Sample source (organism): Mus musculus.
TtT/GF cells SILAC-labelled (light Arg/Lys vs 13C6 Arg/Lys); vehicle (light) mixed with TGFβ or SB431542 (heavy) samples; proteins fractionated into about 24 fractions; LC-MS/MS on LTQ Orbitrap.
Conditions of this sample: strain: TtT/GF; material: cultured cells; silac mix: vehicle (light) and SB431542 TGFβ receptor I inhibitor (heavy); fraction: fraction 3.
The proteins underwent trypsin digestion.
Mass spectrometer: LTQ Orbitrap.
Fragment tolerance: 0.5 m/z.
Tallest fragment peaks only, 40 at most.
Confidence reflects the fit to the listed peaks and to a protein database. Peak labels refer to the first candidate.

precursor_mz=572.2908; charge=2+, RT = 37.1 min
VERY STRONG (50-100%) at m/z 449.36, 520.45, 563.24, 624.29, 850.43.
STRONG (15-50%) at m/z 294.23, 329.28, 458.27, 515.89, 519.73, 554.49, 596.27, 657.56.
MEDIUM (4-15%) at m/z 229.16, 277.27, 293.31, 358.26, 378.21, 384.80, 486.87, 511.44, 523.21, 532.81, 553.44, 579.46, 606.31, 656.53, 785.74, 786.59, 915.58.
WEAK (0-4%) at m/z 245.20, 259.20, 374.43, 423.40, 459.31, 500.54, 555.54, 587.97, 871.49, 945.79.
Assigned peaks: y2 294.23, y3 423.40, y4 520.45, y5 657.56, y5²⁺ 329.28, y6 786.59, y7 915.58, y7²⁺ 458.27, y8²⁺ 515.89, b2 229.16, b3 358.26, b5 624.29, b7 850.43, y2-NH3 277.27, b5-H2O 606.31, a5 596.27, prec-H2O²⁺ 563.24
Assignment: LDEEHPELR(+6), very strong
Theoretical neutral mass: 1142.5663 Da
Matched intensity: 70%
Backbone bonds with an ion: 7 of 8
Protein: Secernin-1 (Scrn1, Q9CZC8)
Observed mass: 1142.567 Da
Residues whose order the peaks leave open: L8-R9